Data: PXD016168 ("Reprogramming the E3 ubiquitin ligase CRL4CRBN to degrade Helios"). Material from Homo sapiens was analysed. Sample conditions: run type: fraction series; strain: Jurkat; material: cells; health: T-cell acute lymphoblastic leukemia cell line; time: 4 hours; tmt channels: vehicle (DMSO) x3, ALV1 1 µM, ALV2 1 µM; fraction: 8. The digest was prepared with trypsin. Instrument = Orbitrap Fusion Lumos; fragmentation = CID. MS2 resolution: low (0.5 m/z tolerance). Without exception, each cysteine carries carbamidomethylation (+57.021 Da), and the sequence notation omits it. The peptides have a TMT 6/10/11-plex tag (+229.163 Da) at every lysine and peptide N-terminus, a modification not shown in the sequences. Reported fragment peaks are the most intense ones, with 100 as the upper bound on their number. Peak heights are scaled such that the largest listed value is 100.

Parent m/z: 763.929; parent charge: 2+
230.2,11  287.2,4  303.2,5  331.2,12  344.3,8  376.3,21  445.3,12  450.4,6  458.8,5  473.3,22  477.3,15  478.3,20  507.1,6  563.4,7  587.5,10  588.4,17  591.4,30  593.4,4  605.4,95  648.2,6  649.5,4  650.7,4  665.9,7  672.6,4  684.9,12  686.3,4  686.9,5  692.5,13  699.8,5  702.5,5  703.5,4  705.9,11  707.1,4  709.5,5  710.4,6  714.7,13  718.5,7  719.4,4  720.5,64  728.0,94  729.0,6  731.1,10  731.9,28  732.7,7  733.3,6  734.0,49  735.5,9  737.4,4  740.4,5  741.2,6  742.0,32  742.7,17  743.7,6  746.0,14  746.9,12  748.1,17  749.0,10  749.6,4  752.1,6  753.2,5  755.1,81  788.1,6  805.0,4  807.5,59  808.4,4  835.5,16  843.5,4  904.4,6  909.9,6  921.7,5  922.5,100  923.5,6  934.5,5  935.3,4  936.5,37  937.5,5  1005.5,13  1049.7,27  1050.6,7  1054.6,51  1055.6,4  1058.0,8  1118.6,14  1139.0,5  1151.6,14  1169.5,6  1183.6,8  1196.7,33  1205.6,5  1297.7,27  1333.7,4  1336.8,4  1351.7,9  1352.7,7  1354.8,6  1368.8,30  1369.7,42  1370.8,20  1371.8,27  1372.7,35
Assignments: {"376.3": "y1", "477.3": "y2", "605.4": "y3", "720.5": "y4", "835.5": "y5", "936.5": "y6", "1049.7": "y7", "1196.7": "y8", "331.2": "b1", "478.3": "b2", "591.4": "b3", "692.5": "b4", "807.5": "b5", "922.5": "b6", "1151.6": "b8", "587.5": "y3-18", "588.4": "y3-17", "702.5": "y4-18", "303.2": "a1", "450.4": "a2", "563.4": "a3", "755.1": "precursor-18^2", "808.4": "b5 isotope", "923.5": "b6 isotope", "937.5": "y6 isotope"}
Sequence: TFLTN[Deamidated]DQTK
Posterior probability: 0.99
Runners-up: nothing close
Molecular formula: C62[13C]8H113N13[15N]2O22
Calculated monoisotopic mass: 1525.8394 Da
Matched intensity: 44%
Bonds covered: 8 of 8
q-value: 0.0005